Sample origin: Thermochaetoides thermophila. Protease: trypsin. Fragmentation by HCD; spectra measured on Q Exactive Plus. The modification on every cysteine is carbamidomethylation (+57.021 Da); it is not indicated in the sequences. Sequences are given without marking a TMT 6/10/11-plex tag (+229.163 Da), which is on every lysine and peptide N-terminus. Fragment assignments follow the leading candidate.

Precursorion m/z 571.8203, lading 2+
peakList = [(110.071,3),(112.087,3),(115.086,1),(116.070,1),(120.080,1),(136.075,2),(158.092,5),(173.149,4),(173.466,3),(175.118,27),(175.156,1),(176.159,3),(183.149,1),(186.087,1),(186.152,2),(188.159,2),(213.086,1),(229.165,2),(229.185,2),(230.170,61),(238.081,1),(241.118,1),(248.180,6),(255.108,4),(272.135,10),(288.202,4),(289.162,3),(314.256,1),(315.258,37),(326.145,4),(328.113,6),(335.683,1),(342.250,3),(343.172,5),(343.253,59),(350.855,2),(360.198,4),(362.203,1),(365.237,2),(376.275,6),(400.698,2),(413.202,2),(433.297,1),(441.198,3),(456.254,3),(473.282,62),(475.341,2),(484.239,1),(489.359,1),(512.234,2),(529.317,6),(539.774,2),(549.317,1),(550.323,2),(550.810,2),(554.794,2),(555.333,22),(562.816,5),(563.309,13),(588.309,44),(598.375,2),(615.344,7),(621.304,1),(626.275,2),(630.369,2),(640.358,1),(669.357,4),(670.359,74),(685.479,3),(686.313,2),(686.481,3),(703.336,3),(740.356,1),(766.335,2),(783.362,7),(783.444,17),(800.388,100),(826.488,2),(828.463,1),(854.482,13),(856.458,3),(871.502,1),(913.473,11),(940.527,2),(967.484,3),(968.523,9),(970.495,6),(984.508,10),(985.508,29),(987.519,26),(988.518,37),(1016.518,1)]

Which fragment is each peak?
112.087  immonium R-NH3
158.092  y1-NH3
175.118  y1
186.087  int. AN
213.086  int. PD
230.170  intact tag
272.135  y2-NH3
289.162  y2
315.258  a1
328.113  int. PDD
343.172  y3-NH3
343.253  b1
360.198  y3
400.698  y7 2+
441.198  int. PDDI
456.254  y4-NH3
473.282  y4
512.234  int. PDDIA
555.333  b3
562.816  p-H2O 2+
563.309  p-NH3 2+
588.309  y5
626.275  int. PDDIAN
670.359  b4
686.313  y6-NH3
703.336  y6
783.362  y7-NH3
783.444  b5
800.388  y7
826.488  a6
854.482  b6
940.527  a7
968.523  b7

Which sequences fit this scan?
LPDDIANR, probability 99%
Probably mixed in: LADTPELR (2+), giving y2 288.202, b3 529.317, y5 615.344, b4 630.369, b6 856.458